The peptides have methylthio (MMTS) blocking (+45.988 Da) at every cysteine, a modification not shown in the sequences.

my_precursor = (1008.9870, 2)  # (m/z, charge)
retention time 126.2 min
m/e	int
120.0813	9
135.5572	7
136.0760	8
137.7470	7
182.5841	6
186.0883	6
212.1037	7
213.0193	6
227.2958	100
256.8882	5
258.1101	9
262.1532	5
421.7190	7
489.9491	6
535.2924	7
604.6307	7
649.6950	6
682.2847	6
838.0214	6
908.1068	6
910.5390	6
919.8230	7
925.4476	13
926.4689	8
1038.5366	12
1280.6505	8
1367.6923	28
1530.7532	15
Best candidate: ATGQEYSELLNEFMSAVK [probable, 90%]
PTMs: none
Molecular formula: C88H137N21O31S
Calculated mass: 2015.9510 Da
Error: +4.2 ppm
Explained intensity: 33%
Bond coverage: 6 of 17
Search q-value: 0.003
Residues whose order the peaks leave open: A1-E5, E8-L9, N11-F13, M14-K18
Annotated peaks: y5+ at 535.29; y8+ at 925.45; y9+ at 1038.54; y11+ at 1280.65; y12+ at 1367.69; y13+ at 1530.75; b3-H2O+ at 212.10; immonium F at 120.08; immonium Y at 136.08

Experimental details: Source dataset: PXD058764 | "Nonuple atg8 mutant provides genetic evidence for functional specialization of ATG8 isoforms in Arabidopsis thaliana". Origin (species): Arabidopsis thaliana. Sample details: strain: Col-0; material: seedlings, 7-day-old; extract: streptavidin pull-down of biotinylated proteins, on-bead trypsin digest. Proteins were subjected to digestion with trypsin. Acquired on Orbitrap Exploris 480 with HCD.